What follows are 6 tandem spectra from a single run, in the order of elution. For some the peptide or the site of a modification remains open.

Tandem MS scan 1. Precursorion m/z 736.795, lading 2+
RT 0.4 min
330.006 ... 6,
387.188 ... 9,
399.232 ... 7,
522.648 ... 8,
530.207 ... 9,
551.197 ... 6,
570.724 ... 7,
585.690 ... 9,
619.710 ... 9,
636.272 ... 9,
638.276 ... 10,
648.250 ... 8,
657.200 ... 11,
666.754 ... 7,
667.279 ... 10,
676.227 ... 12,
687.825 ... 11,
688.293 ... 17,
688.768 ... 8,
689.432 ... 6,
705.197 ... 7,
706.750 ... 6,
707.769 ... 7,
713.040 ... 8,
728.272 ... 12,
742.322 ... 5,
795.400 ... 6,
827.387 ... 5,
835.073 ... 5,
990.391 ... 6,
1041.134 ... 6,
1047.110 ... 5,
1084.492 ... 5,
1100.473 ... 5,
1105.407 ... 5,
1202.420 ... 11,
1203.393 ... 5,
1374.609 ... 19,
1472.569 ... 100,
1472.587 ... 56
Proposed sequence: no reliable match

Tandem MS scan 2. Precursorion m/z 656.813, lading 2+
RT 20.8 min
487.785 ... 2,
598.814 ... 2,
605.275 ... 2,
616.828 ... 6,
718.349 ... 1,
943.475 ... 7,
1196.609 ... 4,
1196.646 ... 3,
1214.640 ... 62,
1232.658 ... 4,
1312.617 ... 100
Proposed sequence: MASLEVSRS[Phospho]PR
Chance of being right: 55%
Peaks accounted for:
b7+: 718.35
b9-H3PO4+: 943.48

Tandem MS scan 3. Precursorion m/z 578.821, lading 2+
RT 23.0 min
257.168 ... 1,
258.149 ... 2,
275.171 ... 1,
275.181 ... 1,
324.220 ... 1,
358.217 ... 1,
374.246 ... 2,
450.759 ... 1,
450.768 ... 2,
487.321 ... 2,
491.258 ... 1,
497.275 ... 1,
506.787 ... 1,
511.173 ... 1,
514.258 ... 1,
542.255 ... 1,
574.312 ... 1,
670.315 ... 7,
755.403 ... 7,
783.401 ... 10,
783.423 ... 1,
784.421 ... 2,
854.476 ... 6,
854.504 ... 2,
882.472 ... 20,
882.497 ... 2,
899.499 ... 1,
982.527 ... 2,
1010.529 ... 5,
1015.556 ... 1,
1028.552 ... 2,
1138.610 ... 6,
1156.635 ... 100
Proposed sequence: [Acetyl]-VDREQLVQK
Chance of being right: 99%
Bond coverage: 7 of 8
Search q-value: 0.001
From protein: 14-3-3 protein gamma (YWHAG, P61981)
Peaks accounted for:
y2-NH3+: 258.15
y2+: 275.17
y3+: 374.25
y7++: 450.77
y4+: 487.32
b4+: 542.26
b5+: 670.32
a6+: 755.40
b6+: 783.40
a7+: 854.48
b7+: 882.47
b8+: 1010.53
y8+: 1015.56
precursor+: 1156.64

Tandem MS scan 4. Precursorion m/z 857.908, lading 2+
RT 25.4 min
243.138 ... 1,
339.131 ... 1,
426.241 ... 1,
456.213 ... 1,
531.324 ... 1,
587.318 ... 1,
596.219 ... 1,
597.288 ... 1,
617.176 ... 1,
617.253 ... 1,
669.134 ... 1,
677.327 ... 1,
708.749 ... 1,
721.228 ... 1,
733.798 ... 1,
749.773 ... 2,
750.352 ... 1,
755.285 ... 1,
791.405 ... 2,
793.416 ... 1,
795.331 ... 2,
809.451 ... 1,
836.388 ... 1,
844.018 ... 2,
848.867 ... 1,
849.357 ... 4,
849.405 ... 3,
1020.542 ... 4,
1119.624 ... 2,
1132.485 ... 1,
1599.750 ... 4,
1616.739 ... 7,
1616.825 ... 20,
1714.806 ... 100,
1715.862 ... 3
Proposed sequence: EISRTSNWGSSFSEK
Chance of being right: 60%
Peaks accounted for:
b2+: 243.14
b5+: 587.32
y5+: 597.29
precursor-NH3++: 849.41
precursor+: 1714.81

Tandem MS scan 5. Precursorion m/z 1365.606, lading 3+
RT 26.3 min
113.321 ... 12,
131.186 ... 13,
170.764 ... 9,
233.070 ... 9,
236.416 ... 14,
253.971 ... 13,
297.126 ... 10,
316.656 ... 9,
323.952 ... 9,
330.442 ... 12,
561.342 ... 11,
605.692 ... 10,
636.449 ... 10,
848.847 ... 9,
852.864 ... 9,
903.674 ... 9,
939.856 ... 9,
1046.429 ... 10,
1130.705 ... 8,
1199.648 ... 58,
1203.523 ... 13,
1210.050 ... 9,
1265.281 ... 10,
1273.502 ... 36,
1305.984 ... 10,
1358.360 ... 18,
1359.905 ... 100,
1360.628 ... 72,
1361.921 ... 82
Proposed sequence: unassigned

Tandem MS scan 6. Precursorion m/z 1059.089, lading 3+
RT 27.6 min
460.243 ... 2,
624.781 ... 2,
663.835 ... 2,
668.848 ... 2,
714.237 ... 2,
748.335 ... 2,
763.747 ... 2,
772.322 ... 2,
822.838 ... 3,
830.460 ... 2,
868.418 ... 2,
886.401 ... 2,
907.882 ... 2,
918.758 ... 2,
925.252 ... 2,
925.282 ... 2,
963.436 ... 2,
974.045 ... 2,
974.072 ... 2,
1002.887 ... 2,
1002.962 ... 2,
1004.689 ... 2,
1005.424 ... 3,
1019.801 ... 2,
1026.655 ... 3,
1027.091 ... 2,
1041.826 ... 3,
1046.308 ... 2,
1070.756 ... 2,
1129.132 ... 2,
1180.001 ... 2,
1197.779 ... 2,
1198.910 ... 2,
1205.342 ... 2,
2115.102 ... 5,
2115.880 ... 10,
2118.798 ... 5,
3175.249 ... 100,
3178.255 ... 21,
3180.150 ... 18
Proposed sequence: unknown

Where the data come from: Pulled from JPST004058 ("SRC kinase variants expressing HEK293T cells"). Species: Homo sapiens. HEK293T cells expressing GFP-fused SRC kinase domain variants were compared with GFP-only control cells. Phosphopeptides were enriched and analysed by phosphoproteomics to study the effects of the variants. Sample conditions: strain: HEK293T; material: cell lysate; extract: TiO2 phosphopeptide enrichment; genotype: GFP only (control). The proteins underwent trypsin digestion.